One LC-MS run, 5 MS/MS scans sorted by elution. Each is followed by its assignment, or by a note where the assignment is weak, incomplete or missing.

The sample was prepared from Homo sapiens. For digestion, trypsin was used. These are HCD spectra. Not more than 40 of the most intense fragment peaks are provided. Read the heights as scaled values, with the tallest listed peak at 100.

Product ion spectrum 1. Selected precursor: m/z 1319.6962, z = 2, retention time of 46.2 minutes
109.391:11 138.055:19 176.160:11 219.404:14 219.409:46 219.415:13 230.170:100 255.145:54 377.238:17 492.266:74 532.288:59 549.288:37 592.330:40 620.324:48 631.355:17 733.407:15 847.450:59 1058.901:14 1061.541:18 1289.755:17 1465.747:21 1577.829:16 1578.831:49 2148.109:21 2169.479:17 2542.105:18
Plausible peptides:
* (+229.16)-FDGALNVDLTEFQTNLVPYPR	fairly confident
Intensity explained: 67%
Peak assignments:
mz,ion
230.170,cleaved tag
255.145,y2-NH3
377.238,b1
492.266,b2
532.288,y4
549.288,b3
592.330,a4
620.324,b4
631.355,y5
733.407,b5
847.450,b6
1061.541,b8
1577.829,y13

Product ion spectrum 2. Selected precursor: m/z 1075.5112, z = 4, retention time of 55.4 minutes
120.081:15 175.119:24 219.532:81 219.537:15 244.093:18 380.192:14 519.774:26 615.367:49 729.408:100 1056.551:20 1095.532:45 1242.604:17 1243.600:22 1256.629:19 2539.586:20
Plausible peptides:
* (+229.16)-SLGQNPTEAELQDMINEVDADGNGTIDFPEFLTMMAR	tentative
Peak assignments:
mz,ion
120.081,imm F
175.119,y1
244.093,internal QD
615.367,b4
729.408,b5
1056.551,b8
1095.532,y9
1242.604,y10
1243.600,y10 isotope
1256.629,b10

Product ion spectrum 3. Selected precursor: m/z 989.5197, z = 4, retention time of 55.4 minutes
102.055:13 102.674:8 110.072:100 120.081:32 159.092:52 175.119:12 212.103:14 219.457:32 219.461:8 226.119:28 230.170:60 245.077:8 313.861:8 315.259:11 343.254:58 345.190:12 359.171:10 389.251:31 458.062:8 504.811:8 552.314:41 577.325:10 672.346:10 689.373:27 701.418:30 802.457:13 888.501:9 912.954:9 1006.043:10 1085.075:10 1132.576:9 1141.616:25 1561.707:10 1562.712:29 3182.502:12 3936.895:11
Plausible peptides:
* (+229.16)-IPNFWVTTFVNHPQVSALLGEEDEEALHYLTR	fairly confident
Intensity explained: 74%
Peak assignments:
mz,ion
102.055,imm E
110.072,imm H
120.081,imm F
159.092,imm W
175.119,y1
212.103,internal PN
226.119,internal PQ
230.170,cleaved tag
245.077,internal ED
315.259,a1
343.254,b1
345.190,y5++
359.171,internal PNF
389.251,y3
552.314,y4
672.346,y5-NH3
689.373,y5
701.418,b4
802.457,y6
1561.707,y13

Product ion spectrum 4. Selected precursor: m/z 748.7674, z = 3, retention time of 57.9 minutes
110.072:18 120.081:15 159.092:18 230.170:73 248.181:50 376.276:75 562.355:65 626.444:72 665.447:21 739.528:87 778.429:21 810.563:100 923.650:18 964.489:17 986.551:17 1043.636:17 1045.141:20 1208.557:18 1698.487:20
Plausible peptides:
* (+229.16)-ILGILALIDEGETDWK(+229.16)	confident
Intensity explained: 76%
Peak assignments:
mz,ion
159.092,imm W
230.170,cleaved tag
376.276,y1
562.355,y2
626.444,b4
739.528,b5
778.429,y4
810.563,b6
923.650,b7
964.489,y6
1208.557,y8

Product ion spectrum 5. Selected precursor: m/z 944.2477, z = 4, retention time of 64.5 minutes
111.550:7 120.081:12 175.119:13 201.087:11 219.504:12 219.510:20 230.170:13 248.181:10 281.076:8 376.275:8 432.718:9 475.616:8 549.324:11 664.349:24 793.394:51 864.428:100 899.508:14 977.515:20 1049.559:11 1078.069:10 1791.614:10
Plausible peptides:
* (+229.16)-TAFDEAIAELDTLNEDSYK(+229.16)DSTLIMQLLR	fairly confident
Intensity explained: 70%
Peak assignments:
mz,ion
120.081,imm F
175.119,y1
201.087,internal EA
230.170,cleaved tag
549.324,b3
664.349,b4
793.394,b5
864.428,b6
977.515,b7
1078.069,y16++